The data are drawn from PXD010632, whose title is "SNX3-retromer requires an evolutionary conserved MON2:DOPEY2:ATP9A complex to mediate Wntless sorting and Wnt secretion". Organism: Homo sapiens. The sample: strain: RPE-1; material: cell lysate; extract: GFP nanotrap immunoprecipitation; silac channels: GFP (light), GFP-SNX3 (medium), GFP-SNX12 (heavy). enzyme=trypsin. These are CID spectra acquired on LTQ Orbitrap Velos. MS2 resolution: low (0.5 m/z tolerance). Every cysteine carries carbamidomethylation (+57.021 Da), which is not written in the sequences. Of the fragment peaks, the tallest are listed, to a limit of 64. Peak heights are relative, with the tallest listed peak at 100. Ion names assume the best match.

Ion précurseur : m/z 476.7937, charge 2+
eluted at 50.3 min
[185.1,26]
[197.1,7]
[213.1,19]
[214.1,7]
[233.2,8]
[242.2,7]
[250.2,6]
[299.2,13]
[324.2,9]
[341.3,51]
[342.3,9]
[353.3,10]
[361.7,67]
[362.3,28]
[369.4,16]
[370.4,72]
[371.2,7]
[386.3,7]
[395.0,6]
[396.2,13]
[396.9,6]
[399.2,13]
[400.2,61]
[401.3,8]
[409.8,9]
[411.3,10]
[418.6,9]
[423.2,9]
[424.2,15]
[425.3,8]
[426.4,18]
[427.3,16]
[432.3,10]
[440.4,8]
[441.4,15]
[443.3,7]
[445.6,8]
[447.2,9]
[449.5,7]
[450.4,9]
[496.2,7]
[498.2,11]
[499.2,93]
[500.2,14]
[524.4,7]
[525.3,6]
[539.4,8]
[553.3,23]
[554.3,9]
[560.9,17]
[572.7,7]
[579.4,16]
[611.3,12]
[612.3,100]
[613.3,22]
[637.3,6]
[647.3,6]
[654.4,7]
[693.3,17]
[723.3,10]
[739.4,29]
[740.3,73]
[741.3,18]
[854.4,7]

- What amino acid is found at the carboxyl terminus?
  Arginine, symbol R.

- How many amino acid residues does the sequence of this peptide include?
  Peptide length = 8 residues.

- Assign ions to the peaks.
  185.1 [y1 or a2] | 213.1 [b2] | 250.2 [y4^2+] | 299.2 [y2] | 324.2 [b3-NH3] | 341.3 [b3] | 361.7 [y6-H2O^2+] | 400.2 [y3] | 401.3 [y3 M+1] | 499.2 [y4] | 500.2 [y4 M+1] | 553.3 [b5] | 554.3 [b5 M+1] | 612.3 [y5] | 613.3 [y5 M+1] | 654.4 [b6] | 723.3 [y6-NH3] | 740.3 [y6] | 741.3 [y6 M+1]

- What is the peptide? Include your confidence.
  {"VLQIVTNR(+10.01)": 0.99}

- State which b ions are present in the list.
  b2, b3, b5 and b6.